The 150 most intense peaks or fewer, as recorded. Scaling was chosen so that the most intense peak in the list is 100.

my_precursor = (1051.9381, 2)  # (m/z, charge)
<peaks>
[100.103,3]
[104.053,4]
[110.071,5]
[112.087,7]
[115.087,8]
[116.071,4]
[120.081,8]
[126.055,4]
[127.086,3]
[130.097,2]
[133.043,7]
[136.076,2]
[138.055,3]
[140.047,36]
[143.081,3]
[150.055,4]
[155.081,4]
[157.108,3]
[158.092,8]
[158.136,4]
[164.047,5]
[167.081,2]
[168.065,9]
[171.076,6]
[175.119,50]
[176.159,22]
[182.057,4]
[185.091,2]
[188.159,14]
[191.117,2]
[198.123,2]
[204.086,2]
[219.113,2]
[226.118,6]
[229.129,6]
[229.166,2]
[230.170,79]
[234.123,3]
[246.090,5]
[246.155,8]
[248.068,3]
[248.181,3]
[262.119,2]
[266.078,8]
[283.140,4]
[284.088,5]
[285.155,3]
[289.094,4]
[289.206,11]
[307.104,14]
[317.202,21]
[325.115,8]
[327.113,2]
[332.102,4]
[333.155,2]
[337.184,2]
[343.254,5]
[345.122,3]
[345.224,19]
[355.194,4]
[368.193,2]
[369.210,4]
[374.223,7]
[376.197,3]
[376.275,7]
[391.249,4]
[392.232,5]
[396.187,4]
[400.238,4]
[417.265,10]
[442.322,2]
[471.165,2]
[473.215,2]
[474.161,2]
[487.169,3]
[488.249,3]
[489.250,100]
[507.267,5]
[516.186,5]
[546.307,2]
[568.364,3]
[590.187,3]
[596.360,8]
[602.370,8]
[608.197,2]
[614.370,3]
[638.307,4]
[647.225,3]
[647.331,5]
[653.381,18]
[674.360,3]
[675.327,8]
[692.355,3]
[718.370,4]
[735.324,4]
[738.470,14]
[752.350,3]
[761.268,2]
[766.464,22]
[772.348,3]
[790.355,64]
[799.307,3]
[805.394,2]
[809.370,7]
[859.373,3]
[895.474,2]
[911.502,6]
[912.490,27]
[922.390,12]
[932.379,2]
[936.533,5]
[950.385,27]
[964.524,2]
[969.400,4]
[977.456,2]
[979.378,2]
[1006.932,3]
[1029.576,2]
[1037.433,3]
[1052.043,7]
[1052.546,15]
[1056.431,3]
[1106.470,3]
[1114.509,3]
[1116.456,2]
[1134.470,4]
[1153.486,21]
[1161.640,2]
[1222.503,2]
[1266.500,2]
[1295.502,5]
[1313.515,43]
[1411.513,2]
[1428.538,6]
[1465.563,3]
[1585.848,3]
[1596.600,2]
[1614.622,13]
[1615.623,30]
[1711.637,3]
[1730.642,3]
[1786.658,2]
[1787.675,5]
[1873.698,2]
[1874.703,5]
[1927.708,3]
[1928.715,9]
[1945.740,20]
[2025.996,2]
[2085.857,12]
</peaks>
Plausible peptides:
1. [TMT6plex]-SGDWDC[Carbamidomethyl]PSC[Carbamidomethyl]GNMNFAR	very strong
Modified residues: a TMT 6/10/11-plex tag on the N-terminus, carbamidomethylation on C6 and carbamidomethylation on C9
Calculated mass: 2101.8607 Da
Error: +0.4 ppm
Bond coverage: 14 of 15
Protein match: Uncharacterized protein (NEMVEDRAFT_v1g237806, A7RF99)
Protein's organism: Nematostella vectensis
Residues the ladder does not order: N13-F14
Fragment annotation:
m/z 175.119: y1
m/z 246.155: y2
m/z 507.267: y4
m/z 638.307: y5
m/z 752.350: y6
m/z 809.370: y7
m/z 969.400: y8
m/z 1056.431: y9
m/z 1153.486: y10
m/z 1313.515: y11
m/z 1428.538: y12
m/z 1614.622: y13
m/z 1786.658: y15
m/z 317.202: b1
m/z 374.223: b2
m/z 489.250: b3
m/z 675.327: b4
m/z 790.355: b5
m/z 950.385: b6
m/z 1134.470: b8
m/z 1465.563: b11
m/z 1596.600: b12
m/z 157.108: y1-H2O
m/z 158.092: y1-NH3
m/z 229.129: y2-NH3
m/z 376.197: y3-NH3
m/z 735.324: y6-NH3
m/z 1295.502: y11-H2O
m/z 1411.513: y12-NH3
m/z 799.307: y13-NH3^2
m/z 1711.637: y14-H2O
m/z 772.348: b5-H2O
m/z 932.379: b6-H2O
m/z 1116.456: b8-H2O
m/z 289.206: a1
m/z 647.331: a4
m/z 922.390: a6
m/z 1106.470: a8
m/z 167.081: internal-PS-H2O
m/z 185.091: internal-PS
m/z 191.117: internal-FA-CO
m/z 219.113: internal-FA
m/z 234.123: internal-NF-CO
m/z 246.090: internal-NM
m/z 248.068: internal-SC[Carbamidomethyl]
m/z 262.119: internal-NF
m/z 327.113: internal-C[Carbamidomethyl]PS-H2O
m/z 332.102: internal-C[Carbamidomethyl]GN
m/z 333.155: internal-NFA
m/z 345.122: internal-C[Carbamidomethyl]PS
m/z 474.161: internal-GDWD
m/z 516.186: internal-PSC[Carbamidomethyl]GN
m/z 647.225: internal-PSC[Carbamidomethyl]GNM
m/z 104.053: Imm-M
m/z 112.087: Imm-R-NH3
m/z 120.081: Imm-F
m/z 133.043: Imm-C(cam)
m/z 230.170: whole tag

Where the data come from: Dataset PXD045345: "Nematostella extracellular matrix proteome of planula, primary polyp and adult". The biological source of the sample is Nematostella vectensis. Sample conditions: material: decellularized mesoglea (extracellular matrix). The protease used was trypsin. For these measurements the instrument was Q Exactive.